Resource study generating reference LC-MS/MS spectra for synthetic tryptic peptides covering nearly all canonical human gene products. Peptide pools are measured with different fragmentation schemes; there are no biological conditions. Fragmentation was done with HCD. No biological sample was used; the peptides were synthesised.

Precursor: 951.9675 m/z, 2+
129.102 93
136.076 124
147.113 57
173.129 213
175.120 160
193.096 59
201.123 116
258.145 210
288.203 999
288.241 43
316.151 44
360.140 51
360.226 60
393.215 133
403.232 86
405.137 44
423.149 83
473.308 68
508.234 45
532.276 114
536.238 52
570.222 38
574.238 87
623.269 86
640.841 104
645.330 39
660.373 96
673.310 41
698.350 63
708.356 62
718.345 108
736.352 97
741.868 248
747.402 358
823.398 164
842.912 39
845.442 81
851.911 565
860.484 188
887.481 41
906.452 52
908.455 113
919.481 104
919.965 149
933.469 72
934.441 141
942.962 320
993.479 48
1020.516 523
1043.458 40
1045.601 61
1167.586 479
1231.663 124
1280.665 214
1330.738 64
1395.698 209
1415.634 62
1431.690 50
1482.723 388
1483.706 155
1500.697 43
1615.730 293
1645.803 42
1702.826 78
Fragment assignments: 175.120 (y(1) +R); 288.203 (y(2) +L); 403.232 (y(3) +D); 532.276 (y(4) +E); 660.373 (y(5) +K); 747.402 (y(6) +S); 860.484 (y(7) +L); 1020.516 (y(8) +C(cam)); 1167.586 (y(9) +F); 1280.665 (y(10) +L); 640.841 (y(10)^2); 1395.698 (y(11) +D); 698.350 (y(11)^2); 1482.723 (y(12) +S); 741.868 (y(12)^2); 1645.803 (y(13) +Y); 823.398 (y(13)^2); 1702.826 (y(14) +G); 851.911 (y(14)^2); 908.455 (y(15)^2 +L); 201.123 (b(2) +SL); 258.145 (b(3) +G); 508.234 (b(5) +YS); 623.269 (b(6) +D); 736.352 (b(7) +L); 1043.458 (b(9) +FC(cam)); 1500.697 (b(13)); 1615.730 (b(14) +D); 842.912 (y(14)-H2O^2); 718.345 (b(7)-H2O); 173.129 (a(2)); 708.356 (a(7)); 942.962 (precursor-H2O^2); 316.151 (internal SDL); 423.149 (internal GYSD); 136.076 (imm Y)
Potential peptides:
#1 SLGYSDLFC(cam)LSKEDLR (99%)
Modified residues: carbamidomethylation on C9
Precursor error: +0.6 ppm
Explained intensity: 77%
Bonds covered: 15 of 15
Precursor neutral mass: 1901.920 Da
Order not shown by the fragments: none